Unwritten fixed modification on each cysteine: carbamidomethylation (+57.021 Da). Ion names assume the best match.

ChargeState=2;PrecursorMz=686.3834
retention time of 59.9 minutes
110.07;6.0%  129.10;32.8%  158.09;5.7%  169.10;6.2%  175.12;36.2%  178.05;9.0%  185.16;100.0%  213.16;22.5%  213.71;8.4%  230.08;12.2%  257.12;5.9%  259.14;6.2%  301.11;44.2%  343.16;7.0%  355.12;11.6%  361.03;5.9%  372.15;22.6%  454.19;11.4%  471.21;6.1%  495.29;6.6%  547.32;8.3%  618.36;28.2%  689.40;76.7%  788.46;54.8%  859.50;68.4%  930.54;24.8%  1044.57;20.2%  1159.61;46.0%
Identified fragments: 175.12 (y1+ +R), 547.32 (y5+), 618.36 (y6+ +A), 689.40 (y7+ +A), 788.46 (y8+ +V), 859.50 (y9+ +A), 930.54 (y10+ +A), 1044.57 (y11+ +N), 1159.61 (y12+ +D), 213.16 (b2+ +VI), 158.09 (y1-NH3+), 259.14 (y2-NH3+), 185.16 (a2+), 230.08 (int(DN)), 257.12 (int(NAA)), 301.11 (int(DNA)), 343.16 (int(IDN)), 372.15 (int(DNAA))
Peptide: VIDNAAVAAASLTR
Reliability: 0.99
Close rivals: none close
Calculated monoisotopic mass: 1370.7518 Da; Precursor error: +0.3 ppm; Explained intensity: 85%; Observed mass: 1370.752 Da; Stretches of unproven order: V1-I2, A10-T13

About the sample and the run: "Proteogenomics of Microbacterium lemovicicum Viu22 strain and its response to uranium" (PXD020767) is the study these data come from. The sample was prepared from Microbacterium sp. LEw-1055. Protease: trypsin. Measurements were performed with Q Exactive HF as the instrument.